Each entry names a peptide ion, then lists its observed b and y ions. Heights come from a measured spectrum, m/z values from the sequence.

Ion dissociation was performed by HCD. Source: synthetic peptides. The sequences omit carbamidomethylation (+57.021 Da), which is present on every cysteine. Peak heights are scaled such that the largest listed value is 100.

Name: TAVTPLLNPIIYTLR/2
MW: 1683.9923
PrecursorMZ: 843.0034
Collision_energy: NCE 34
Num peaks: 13
173.092 48 b2
175.119 43 y1
272.160 39 b3
373.208 16 b4
438.271 25 y7(2+)
552.314 16 y4
656.903 14 y11(2+)
665.398 12 y5
875.535 70 y7
989.578 43 y8
1102.662 28 y9
1312.799 100 y11
1413.846 16 y12

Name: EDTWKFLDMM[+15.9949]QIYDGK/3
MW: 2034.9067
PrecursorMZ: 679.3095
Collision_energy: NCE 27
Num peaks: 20
147.113 68 y1
204.134 62 y2
245.077 13 b2
319.161 31 y3
346.124 13 b3
435.705 28 y7(2+)
482.225 100 y4
501.225 18 y8(2+)
558.739 11 y9(2+)
583.763 13 b9(2+)
595.309 65 y5
723.367 67 y6
752.862 35 y12(2+)
807.367 13 b6
870.403 41 y7
896.426 31 y14(2+)
920.451 17 b7
1001.443 11 y8
1035.478 26 b8
1116.470 16 y9

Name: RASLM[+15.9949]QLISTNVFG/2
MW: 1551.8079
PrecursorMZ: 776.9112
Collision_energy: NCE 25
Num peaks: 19
223.108 16 y2
322.176 3 y3
408.723 5 b7(2+)
428.262 1 b4
436.219 2 y4
465.266 11 b8(2+)
508.781 6 b9(2+)
575.297 2 b5
616.327 18 b11(2+)
624.299 4 y6
665.861 100 b12(2+)
703.356 3 b6
739.395 7 b13(2+)
816.440 10 b7
929.524 41 b8
1016.556 7 b9
1117.603 4 b10
1231.646 11 b11
1330.715 16 b12

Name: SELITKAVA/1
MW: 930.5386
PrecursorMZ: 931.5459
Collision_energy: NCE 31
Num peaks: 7
217.082 40 b2
330.166 100 b3
388.255 24 y4
443.250 33 b4
544.298 31 b5
743.430 88 b7
842.498 43 b8

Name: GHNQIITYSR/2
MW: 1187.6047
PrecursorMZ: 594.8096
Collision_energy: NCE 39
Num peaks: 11
175.119 46 y1
195.088 100 b2
262.151 9 y2
309.131 18 b3
425.214 8 y3
437.189 14 b4
526.262 25 y4
639.346 38 y5
752.430 19 y6
880.489 25 y7
994.532 50 y8

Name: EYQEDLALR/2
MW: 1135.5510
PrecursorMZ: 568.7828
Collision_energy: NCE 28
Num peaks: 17
175.119 20 y1
288.203 28 y2
293.113 9 b2
294.179 1 y5(2+)
359.240 56 y3
421.172 5 b3
422.730 14 y7(2+)
472.324 37 y4
504.261 5 y8(2+)
550.214 1 b4
587.351 63 y5
665.241 1 b5
716.394 100 y6
778.325 1 b6
844.452 55 y7
849.362 1 b7
1007.516 2 y8

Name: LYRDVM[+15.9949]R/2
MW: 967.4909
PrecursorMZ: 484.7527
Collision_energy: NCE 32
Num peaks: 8
175.119 87 y1
277.155 14 b2
421.223 30 y3
433.256 17 b3
536.250 20 y4
548.283 100 b4
647.351 27 b5
794.387 28 b6

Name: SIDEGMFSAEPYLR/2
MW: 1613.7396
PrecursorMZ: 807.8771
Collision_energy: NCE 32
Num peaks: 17
175.119 19 y1
201.123 25 b2
288.203 5 y2
316.150 27 b3
445.193 3 b4
451.266 3 y3
502.214 5 b5
548.319 86 y4
633.255 3 b6
677.362 23 y5
748.399 35 y6
835.431 85 y7
982.499 100 y8
1113.540 25 y9
1170.561 51 y10
1299.604 16 y11
1414.631 34 y12

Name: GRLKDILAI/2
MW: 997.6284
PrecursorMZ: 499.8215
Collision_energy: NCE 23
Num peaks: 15
132.102 9 y1
203.139 35 y2
214.130 2 b2
316.223 5 y3
327.214 1 b3
342.214 9 b6(2+)
398.756 40 b7(2+)
429.307 4 y4
434.274 100 b8(2+)
455.309 6 b4
570.336 14 b5
683.420 17 b6
785.513 2 y7
796.504 40 b7
867.541 9 b8